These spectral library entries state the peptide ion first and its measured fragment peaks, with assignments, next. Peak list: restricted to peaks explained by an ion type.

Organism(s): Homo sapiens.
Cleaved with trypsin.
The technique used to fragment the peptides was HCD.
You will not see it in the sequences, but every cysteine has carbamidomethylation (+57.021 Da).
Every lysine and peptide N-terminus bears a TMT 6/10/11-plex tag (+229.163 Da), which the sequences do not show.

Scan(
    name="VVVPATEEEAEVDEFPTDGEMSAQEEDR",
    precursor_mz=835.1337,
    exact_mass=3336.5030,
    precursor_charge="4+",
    peaks=[
    (120.081,0.31,"imm(F)"),
    (169.097,0.06,"int. PA"),
    (171.113,0.11,"int. PT-CO"),
    (173.092,0.07,"int. AT"),
    (175.119,0.31,"y1"),
    (181.097,0.05,"int. PT-H2O"),
    (183.077,0.06,"int. EA-H2O"),
    (187.072,0.05,"int. GE"),
    (199.108,0.06,"int. PT"),
    (201.087,0.12,"int. EA"),
    (213.088,0.10,"int. TE-H2O"),
    (215.103,0.08,"int. VD"),
    (217.082,0.07,"int. TD"),
    (230.171,0.09,"whole tag"),
    (231.098,0.11,"int. TE"),
    (241.082,0.14,"int. EE-H2O"),
    (245.077,0.17,"int. DE"),
    (259.093,0.22,"int. EE"),
    (290.147,0.10,"y2"),
    (301.244,0.05,"a1"),
    (312.120,0.06,"int. EEA-H2O"),
    (314.135,0.09,"int. PTD"),
    (326.135,0.06,"int. EVD-H2O"),
    (329.238,0.09,"b1"),
    (330.130,0.05,"int. EEA"),
    (344.146,0.06,"int. EVD"),
    (360.141,0.07,"int. TEE"),
    (371.157,0.05,"int. PTDG"),
    (419.188,0.07,"y3"),
    (428.307,0.31,"b2"),
    (500.199,0.07,"int. PTDGE"),
    (527.376,1.00,"b3"),
    (528.231,0.06,"int. PATEE"),
    (548.232,0.10,"y4"),
    (657.274,0.05,"int. PATEEE"),
    (676.293,0.10,"y5"),
    (695.466,0.34,"b5"),
    (747.329,0.14,"y6"),
    (778.502,0.15,"b6-H2O"),
    (796.514,0.22,"b6"),
    (925.556,0.15,"b7"),
    (965.400,0.13,"y8"),
    (1054.596,0.07,"b8"),
    (1151.463,0.17,"y10"),
    (1266.498,0.11,"y11"),
    (1367.538,0.07,"y12"),
    (1464.586,0.14,"y13"),
    (1465.591,0.21,"y13 iso1")
]
)
How sure: 0.99